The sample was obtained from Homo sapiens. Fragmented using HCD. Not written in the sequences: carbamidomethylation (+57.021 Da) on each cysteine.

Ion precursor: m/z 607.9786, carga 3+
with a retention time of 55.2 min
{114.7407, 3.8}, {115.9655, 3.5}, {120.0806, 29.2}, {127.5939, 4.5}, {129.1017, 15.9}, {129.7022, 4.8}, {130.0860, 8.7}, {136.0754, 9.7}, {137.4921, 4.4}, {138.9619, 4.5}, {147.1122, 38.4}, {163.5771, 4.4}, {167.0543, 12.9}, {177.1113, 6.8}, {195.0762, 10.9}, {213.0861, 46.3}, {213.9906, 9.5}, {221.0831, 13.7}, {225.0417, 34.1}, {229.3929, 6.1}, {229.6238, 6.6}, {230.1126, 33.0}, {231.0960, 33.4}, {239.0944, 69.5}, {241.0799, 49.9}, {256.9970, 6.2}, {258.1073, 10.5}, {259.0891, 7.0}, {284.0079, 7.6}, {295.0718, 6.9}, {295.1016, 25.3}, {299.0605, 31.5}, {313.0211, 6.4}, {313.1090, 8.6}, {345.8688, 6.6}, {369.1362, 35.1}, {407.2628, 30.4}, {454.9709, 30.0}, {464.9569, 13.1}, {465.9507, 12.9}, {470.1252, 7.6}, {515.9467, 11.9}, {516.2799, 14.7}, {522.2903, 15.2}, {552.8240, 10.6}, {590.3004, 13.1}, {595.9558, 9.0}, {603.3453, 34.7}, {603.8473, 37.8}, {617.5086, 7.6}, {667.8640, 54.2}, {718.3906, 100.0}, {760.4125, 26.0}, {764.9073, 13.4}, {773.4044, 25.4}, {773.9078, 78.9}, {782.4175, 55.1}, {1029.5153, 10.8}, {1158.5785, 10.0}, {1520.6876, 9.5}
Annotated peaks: 147.1122 [y1 +K]; 407.2628 [y3 +FL]; 522.2903 [y4 +D]; 552.8240 [y9(2+)]; 603.3453 [y10(2+) +T]; 667.8640 [y11(2+) +E]; 718.3906 [y12(2+) +T]; 782.4175 [y13(2+) +Q]; 259.0891 [b2 +EE]; 129.1017 [y1-H2O]; 130.0860 [y1-NH3]; 773.9078 [y13-NH3(2+)]; 241.0799 [b2-H2O]; 369.1362 [b3-H2O]; 231.0960 [a2]; 230.1126 [int. QT]; 258.1073 [int. EQ]; 120.0806 [imm. F]; 603.8473 [y10(2+) iso1]
Rank 1: EEQTETLRDVVDFLK [0.99]
PTMs: none; Calculated monoisotopic mass: 1820.9156 Da; Mass error: -0.9 ppm; Bonds covered: 8 of 14; Protein: UL16-binding protein 1 (ULBP1, Q9BZM6); Protein's organism: Homo sapiens; Observed mass: 1820.914 Da; Order not shown by the fragments: L7-V11, F13-L14